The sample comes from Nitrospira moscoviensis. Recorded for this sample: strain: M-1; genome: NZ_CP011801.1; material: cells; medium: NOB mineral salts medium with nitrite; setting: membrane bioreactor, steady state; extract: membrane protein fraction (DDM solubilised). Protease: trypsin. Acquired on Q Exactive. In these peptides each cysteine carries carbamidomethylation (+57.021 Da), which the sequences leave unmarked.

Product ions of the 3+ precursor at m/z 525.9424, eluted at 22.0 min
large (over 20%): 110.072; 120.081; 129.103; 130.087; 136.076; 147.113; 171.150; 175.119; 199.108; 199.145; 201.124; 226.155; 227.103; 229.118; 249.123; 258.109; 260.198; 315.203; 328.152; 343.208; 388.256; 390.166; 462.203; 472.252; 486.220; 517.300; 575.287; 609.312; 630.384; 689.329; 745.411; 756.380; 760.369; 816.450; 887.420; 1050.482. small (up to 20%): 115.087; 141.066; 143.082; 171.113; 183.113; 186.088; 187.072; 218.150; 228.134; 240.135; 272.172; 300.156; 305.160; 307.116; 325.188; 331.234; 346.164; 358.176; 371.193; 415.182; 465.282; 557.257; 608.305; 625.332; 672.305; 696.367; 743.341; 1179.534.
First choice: KM[Oxidation]ADLNAADLEGAIK
Estimated confidence: 99%
Runners-up: n/a
Formula: C66H114N18O24S
Error: +5.0 ppm
Explained intensity: 41%
From protein: Large ribosomal subunit protein uL11 (rplK, A0A0K2G9T3)
Species: Nitrospira moscoviensis
Neutral mass: 1574.805 Da
Order taken from the database: K1-D4
Annotated peaks: 147.11 = y1, 260.20 = y2, 331.23 = y3, 388.26 = y4, 517.30 = y5, 630.38 = y6, 745.41 = y7, 816.45 = y8, 462.20 = b4, 575.29 = b5, 689.33 = b6, 760.37 = b7, 129.10 = y1-H2O, 130.09 = y1-NH3, 625.33 = b6-CH4SO, 672.31 = b6-NH3, 696.37 = b7-CH4SO, 743.34 = b7-NH3, 258.11 = internal-AAD, 300.16 = internal-ADL, 371.19 = internal-AADL, 415.18 = internal-DLEG
Probably co-isolated: VVTPEYMFHEAPR (3+, m/z 525.93): 175.12 = y1, 199.15 = b2, 272.17 = y2, 343.21 = y3, 472.25 = y4, 609.31 = y5, 756.38 = y6, 887.42 = y7, 1050.48 = y8, 1179.53 = y9